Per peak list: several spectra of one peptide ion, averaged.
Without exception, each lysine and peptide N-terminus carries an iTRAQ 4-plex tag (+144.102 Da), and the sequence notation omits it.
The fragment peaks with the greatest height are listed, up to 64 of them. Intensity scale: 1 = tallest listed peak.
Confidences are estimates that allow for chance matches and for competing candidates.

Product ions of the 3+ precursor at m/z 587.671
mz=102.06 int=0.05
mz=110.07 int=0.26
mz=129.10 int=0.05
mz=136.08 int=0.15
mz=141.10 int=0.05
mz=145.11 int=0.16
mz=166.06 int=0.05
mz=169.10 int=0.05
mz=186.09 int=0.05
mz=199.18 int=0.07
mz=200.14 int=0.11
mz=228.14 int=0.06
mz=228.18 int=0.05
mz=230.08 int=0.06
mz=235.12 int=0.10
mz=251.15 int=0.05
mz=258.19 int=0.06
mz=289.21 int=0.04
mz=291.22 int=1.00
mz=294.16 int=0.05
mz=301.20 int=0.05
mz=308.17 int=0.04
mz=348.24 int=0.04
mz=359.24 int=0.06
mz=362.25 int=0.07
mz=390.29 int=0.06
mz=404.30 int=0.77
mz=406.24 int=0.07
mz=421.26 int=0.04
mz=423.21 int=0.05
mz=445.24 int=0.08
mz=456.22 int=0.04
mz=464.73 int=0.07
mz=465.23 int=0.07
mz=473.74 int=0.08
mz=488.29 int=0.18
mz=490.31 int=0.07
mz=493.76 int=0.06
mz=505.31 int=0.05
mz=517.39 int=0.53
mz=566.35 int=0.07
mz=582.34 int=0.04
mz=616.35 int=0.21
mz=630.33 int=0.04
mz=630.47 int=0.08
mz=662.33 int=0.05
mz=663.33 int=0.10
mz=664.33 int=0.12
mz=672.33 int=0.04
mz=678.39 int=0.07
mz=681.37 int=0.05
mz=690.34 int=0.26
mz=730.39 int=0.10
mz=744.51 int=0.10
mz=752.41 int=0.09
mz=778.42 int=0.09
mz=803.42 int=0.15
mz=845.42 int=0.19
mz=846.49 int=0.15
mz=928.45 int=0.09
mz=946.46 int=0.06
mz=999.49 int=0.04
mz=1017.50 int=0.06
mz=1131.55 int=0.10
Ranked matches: {"LTEQNDTANIILK": "confident"}
Mods: only the fixed ones; Monoisotopic mass: 1759.9923 Da; Intensity explained: 57%; Order not fixed by the main ion series: none
Identified fragments:
* 291.22 = y1
* 404.30 = y2
* 517.39 = y3
* 630.47 = y4
* 744.51 = y5
* 752.41 = y12++
* 258.19 = b1
* 359.24 = b2
* 488.29 = b3
* 616.35 = b4
* 730.39 = b5
* 845.42 = b6
* 946.46 = b7
* 1017.50 = b8
* 1131.55 = b9
* 928.45 = b7-H2O
* 999.49 = b8-H2O
* 186.09 = int(AN)
* 200.14 = int(NI-CO)
* 228.14 = int(NI)
* 230.08 = int(ND)
* 102.06 = E immonium
* 145.11 = tag ion

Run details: Biological source: Plasmodium falciparum. The peptide ions were fragmented by HCD.